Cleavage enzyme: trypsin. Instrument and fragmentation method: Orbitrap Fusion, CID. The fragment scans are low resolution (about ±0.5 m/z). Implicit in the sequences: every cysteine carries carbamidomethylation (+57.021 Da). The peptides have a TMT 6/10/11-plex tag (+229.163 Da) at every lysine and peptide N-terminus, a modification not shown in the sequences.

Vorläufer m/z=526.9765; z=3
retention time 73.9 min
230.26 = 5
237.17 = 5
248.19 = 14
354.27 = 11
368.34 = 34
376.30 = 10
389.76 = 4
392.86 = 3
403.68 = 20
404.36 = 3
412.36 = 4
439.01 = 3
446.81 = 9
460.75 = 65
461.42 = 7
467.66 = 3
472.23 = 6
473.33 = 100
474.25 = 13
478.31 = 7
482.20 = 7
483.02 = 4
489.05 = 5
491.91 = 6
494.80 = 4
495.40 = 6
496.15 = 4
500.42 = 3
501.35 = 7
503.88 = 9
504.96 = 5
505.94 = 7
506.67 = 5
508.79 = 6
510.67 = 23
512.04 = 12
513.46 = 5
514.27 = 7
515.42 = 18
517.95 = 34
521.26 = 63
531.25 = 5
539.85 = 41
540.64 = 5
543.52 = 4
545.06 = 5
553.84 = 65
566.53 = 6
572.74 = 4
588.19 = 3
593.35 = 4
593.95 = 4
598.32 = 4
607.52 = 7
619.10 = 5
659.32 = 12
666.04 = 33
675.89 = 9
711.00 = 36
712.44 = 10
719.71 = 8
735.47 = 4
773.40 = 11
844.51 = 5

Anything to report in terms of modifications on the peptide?
None.

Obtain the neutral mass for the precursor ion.
Subtract 1.00728 from the m/z and multiply the result by 3: 1577.908 Da.

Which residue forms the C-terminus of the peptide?
Lysine, K.

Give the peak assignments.
y1 at 376.30, y2 at 473.33, y3 at 659.32, y4 at 773.40, y5 at 844.51, y7(2+) at 539.85, b3 at 501.35, b4 at 598.32, b5 at 735.47, b5(2+) at 368.34, b6(2+) at 403.68, b7(2+) at 460.75, b8(2+) at 553.84, p-H2O(3+) at 521.26, y2 13C at 474.25

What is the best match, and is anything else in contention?
#1 LTGPHANWPK (prob. 99%)

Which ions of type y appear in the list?
y1, y2, y3, y4, y5 and y7.